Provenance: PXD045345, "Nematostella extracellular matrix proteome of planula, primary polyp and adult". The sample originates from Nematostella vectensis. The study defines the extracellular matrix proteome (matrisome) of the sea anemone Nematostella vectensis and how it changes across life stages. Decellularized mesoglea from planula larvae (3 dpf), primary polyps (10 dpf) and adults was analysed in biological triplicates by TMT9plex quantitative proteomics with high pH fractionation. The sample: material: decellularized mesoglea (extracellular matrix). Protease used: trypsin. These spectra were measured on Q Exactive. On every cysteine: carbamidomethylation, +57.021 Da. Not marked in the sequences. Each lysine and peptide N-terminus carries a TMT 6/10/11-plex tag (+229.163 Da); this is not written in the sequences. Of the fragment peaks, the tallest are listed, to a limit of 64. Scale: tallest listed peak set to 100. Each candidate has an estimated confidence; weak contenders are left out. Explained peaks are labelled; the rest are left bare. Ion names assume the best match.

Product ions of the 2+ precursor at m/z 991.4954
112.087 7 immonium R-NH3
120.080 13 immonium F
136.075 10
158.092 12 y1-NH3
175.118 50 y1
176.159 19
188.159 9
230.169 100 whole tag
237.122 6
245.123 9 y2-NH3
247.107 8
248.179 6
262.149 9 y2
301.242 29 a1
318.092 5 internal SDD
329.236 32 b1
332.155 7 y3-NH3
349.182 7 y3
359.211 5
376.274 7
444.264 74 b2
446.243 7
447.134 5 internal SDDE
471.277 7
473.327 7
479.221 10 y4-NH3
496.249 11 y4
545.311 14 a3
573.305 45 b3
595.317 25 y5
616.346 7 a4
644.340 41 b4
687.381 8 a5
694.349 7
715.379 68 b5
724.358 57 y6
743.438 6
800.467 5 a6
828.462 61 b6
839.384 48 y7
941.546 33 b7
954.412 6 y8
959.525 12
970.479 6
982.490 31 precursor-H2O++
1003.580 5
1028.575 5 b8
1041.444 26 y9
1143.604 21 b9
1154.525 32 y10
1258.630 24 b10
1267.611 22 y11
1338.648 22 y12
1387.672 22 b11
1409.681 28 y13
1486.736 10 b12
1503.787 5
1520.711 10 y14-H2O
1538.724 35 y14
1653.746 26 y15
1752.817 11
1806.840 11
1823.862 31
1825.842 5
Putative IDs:
#1 VDEAALLSDDEVFSSR (99%)
Elemental formula: C82[13C]4H137N20[15N]O32 | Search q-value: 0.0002 | Protein: DDB1- and CUL4-associated factor 1 (NEMVEDRAFT_v1g93064, A7RTY9) | Organism: Nematostella vectensis | Order taken from the database: none